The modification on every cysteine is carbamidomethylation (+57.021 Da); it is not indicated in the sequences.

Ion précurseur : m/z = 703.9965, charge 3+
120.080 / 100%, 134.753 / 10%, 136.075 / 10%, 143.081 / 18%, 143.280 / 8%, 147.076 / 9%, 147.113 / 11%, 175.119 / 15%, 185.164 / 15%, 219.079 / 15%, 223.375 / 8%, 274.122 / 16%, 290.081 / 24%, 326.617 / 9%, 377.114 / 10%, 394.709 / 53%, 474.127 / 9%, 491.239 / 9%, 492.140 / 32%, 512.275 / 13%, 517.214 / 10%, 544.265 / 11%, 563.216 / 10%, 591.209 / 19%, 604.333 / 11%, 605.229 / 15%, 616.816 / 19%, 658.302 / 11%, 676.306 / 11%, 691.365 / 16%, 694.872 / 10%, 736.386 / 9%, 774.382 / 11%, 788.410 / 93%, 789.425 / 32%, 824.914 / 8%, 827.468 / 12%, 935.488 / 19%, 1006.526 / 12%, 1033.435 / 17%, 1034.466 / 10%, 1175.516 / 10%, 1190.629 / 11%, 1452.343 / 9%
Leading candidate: AAAANLDM(+15.99)GSDAAFPSLADASK
Chance of being right: 0.90
Modified residues: oxidation on M8 | Elemental formula: C88H140N24O34S | Calculated mass: 2108.9684 Da | Mass error: -0.4 ppm | Share of listed intensity explained: 48% | Backbone bonds with an ion: 10 of 21 | Protein: Protein CDV3 homolog (CELE_F42A10.5, Q20310) | Protein's organism: Caenorhabditis elegans | Precursor neutral mass: 2108.968 Da
Marked peaks: Imm-F 120.080, y8 788.410, y8 2+ 394.709, y9 935.488, b2 143.081, b11 1033.435, y7 691.365, b6 512.275, y10 1006.526, y6 604.333, y1 147.113, b13 1175.516, y5 491.239

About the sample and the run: organism=Caenorhabditis elegans. Sample details: material: embryos; treatment: heat stress (26 °C); extract: GFP-Trap immunoprecipitation. The protease used was trypsin. Peptides were fragmented with HCD and the spectra were recorded on Orbitrap Exploris 480.